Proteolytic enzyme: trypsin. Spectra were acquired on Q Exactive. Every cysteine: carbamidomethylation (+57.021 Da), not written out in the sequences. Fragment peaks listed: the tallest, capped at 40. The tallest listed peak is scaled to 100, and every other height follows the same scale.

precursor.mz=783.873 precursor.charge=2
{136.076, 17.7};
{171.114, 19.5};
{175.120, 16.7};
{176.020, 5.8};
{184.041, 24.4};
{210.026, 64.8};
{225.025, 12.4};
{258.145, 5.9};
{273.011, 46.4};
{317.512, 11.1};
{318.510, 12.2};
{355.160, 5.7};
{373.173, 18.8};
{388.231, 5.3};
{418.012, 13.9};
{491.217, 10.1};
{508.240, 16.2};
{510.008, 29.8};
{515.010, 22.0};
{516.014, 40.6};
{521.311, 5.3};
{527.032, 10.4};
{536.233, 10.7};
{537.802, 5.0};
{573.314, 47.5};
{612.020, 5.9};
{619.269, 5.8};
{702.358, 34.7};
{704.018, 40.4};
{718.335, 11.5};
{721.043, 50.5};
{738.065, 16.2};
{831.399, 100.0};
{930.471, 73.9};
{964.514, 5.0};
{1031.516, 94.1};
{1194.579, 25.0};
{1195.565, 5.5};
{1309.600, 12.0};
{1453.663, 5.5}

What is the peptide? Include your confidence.
1. LGSDYTVEEGQAAAR | 99%

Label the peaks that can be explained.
[(136.076, "Imm-Y"), (171.114, "b2"), (175.120, "y1"), (258.145, "b3"), (355.160, "b4-H2O"), (373.173, "b4"), (388.231, "y4"), (508.240, "a5"), (536.233, "b5"), (573.314, "y6"), (619.269, "b6-H2O"), (702.358, "y7"), (718.335, "b7-H2O"), (831.399, "y8"), (930.471, "y9"), (1031.516, "y10"), (1194.579, "y11"), (1309.600, "y12"), (1453.663, "y14")]